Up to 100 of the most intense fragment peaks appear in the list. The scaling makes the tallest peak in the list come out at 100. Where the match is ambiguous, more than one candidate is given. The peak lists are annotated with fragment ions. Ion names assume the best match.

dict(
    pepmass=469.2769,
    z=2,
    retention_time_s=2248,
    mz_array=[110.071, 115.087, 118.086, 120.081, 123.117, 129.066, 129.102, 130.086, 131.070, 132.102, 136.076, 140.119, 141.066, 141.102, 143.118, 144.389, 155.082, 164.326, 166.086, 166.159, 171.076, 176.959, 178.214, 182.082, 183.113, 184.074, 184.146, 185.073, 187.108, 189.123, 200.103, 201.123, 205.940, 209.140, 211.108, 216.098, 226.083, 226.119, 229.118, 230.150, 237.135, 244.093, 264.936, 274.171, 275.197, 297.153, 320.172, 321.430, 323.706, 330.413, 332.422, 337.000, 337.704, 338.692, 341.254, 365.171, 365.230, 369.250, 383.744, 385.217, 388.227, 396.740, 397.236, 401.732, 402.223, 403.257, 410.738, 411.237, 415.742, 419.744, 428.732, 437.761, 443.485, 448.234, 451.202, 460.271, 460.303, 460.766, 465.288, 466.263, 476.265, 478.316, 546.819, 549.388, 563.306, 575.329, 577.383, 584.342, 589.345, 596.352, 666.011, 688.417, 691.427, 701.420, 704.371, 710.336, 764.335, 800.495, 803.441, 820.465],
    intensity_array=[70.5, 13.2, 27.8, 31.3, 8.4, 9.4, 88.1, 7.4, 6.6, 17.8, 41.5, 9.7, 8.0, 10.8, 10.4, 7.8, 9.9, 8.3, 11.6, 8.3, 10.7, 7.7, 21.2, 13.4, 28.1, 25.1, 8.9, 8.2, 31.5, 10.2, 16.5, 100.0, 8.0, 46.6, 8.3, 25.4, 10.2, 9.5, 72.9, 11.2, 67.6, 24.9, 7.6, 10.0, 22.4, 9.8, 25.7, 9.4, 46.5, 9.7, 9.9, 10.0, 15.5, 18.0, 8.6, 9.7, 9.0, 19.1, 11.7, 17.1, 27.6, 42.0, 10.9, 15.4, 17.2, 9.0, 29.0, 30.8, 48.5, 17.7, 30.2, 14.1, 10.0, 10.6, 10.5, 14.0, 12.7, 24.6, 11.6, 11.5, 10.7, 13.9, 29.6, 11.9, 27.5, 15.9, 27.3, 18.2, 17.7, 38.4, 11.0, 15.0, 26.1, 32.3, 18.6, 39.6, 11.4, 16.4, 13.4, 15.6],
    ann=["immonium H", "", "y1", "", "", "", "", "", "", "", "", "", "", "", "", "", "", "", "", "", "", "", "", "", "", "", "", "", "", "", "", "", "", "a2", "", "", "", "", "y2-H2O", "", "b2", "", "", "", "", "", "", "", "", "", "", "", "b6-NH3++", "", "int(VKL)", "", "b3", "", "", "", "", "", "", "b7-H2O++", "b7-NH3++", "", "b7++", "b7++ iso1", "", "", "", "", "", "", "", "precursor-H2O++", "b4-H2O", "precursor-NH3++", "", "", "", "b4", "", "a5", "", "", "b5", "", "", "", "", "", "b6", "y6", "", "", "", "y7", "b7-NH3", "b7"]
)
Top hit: HVKLVNEV, probability 99%
Modified residues: none
Elemental formula: C42H72N12O12
Precursor mass error: -0.0 ppm
Protein's organism: Homo sapiens
Residues the ladder does not order: none

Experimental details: Sample: Homo sapiens. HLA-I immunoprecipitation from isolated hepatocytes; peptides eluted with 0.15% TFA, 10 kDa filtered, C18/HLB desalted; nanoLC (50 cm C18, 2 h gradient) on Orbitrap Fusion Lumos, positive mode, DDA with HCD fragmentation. Conditions of this sample: extract: HLA-I bound peptides (immunoprecipitation). The analysis was done without digesting the sample with a protease. These are HCD spectra acquired on Orbitrap Fusion Lumos.